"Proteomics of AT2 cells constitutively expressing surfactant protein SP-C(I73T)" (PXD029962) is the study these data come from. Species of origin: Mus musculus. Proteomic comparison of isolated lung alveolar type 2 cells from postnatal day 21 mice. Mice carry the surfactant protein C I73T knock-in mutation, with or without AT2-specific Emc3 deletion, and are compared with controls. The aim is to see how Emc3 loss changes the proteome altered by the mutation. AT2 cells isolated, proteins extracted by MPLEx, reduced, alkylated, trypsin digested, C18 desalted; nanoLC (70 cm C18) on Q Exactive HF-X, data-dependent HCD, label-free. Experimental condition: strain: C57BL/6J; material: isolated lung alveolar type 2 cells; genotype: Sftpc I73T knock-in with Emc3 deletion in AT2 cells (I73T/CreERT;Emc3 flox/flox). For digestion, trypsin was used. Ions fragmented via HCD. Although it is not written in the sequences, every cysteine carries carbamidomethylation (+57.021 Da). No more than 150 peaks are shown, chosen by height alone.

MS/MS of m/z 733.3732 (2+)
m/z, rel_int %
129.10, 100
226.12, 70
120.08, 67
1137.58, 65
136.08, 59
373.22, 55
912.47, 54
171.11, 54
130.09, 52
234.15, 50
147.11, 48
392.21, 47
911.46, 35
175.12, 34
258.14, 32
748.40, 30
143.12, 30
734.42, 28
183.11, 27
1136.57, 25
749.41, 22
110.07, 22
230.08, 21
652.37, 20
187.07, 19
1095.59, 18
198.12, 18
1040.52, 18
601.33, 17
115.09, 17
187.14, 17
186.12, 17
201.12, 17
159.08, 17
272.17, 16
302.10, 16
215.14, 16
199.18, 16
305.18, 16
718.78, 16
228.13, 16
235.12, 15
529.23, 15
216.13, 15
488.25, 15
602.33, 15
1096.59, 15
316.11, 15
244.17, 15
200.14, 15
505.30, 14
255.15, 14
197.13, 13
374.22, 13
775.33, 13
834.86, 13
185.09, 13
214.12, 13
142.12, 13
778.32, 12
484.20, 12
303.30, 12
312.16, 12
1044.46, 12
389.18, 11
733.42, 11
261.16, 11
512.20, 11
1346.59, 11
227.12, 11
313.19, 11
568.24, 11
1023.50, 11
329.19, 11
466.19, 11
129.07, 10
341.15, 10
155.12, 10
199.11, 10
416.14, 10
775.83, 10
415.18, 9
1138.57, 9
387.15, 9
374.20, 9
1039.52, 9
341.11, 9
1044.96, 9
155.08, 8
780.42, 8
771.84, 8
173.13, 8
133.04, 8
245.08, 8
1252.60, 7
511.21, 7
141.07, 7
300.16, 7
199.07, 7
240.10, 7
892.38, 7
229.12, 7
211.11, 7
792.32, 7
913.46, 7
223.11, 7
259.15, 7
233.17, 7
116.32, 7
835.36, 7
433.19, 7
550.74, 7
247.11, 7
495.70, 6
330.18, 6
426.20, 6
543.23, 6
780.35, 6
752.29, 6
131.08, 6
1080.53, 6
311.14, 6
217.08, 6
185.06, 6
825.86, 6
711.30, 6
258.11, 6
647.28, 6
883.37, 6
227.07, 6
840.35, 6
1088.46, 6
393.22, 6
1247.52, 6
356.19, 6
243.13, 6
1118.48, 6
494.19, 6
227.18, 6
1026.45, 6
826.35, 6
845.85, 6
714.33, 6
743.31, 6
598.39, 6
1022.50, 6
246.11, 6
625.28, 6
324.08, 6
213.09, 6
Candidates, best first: {"ITDPQYFLDTPR": "very high"}
Modifications: none
Mass error: +4.7 ppm
Explained intensity: 22%
Cleavages seen: 10 of 11
Protein match: Putative hydroxypyruvate isomerase (Hyi, Q8R1F5)
Location: 156-167
Taxon: Mus musculus
Neutral mass: 1464.732 Da
Order not shown by the fragments: I1-T2
Assignments: 120.08 imm(F); 136.08 imm(Y); 175.12 y1; 187.14 a2; 197.13 b2-H2O; 215.14 b2; 255.15 y2-NH3; 272.17 y2; 312.16 b3-H2O; 341.15 int(DPQ); 356.19 y3-NH3; 373.22 y3; 374.22 y3 isotope; 389.18 int(PQY); 488.25 y4; 601.33 y5; 748.40 y6; 749.41 y6 isotope; 911.46 y7; 1022.50 y8-NH3; 1039.52 y8; 1136.57 y9